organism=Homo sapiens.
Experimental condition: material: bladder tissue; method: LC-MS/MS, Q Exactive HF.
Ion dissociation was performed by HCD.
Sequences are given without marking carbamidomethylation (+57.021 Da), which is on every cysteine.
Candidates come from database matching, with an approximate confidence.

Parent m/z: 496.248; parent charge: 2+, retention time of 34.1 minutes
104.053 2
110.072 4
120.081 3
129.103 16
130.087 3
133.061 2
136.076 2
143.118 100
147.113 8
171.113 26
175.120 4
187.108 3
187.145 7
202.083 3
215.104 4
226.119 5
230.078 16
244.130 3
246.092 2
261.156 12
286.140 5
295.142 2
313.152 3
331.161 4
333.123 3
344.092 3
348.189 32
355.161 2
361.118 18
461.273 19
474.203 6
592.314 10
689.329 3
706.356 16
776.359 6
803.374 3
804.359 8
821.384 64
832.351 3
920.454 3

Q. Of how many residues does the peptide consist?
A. Residue count: 9.

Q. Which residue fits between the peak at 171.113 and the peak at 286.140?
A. The gap amounts to 115.027; the matching residue is aspartate (D) at residue mass 115.027.

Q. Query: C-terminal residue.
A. Lysine (K)

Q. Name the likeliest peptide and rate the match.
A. AVDNMLSNK
Posterior probability: 99%

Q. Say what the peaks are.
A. M immonium at 104.053; y1-18 at 129.103; y1-17 at 130.087; a2 at 143.118; y1 at 147.113; b2 at 171.113; internal VD-28 at 187.108; internal SN at 202.083; internal VD at 215.104; internal DN at 230.078; y2-17 at 244.130; internal NM at 246.092; y2 at 261.156; b3 at 286.140; y3-17 at 331.161; y3 at 348.189; internal DNM at 361.118; y4 at 461.273; internal DNML at 474.203; y5 at 592.314; y6-17 at 689.329; y6 at 706.356; y7-18 at 803.374; y7-17 at 804.359; y7 at 821.384; y8 at 920.454

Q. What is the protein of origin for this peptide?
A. EH domain-containing protein 4 (EHD4, Q9H223), residues 384 to 392.

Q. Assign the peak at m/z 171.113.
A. m/z 171.113, ion b2, the first 2 residues (AV), charge 1+.